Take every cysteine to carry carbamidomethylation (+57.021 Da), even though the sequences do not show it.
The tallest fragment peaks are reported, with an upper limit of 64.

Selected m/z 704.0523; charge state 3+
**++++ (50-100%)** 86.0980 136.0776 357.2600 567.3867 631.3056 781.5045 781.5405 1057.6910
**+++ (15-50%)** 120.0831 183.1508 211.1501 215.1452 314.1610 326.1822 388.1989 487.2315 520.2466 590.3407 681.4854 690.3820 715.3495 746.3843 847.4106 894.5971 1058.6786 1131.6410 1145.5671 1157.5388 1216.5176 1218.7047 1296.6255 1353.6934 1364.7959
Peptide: VSVTFDPFCYLTLPLPLK
Certainty: 0.90
Other possibilities: nothing close
Precursor mass error: +6.2 ppm | Matched intensity: 62% | Cleavages seen: 6 of 17 | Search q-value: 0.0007
Peak identities: {"y3": 357.2600, "y5": 567.3867, "y7": 781.5045, "y8": 894.5971, "y9": 1057.6910, "y11": 1364.7959, "b7": 746.3843, "b10": 1216.5176, "b6-H2O": 631.3056, "int. LP-CO": 183.1508, "int. LP": 211.1501, "int. LT": 215.1452, "L/I immonium": 86.0980, "F immonium": 120.0831, "Y immonium": 136.0776, "y9 iso1": 1058.6786}

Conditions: The sample under study is from Homo sapiens. Protein cleavage by trypsin. Acquisition instrument: TripleTOF 5600.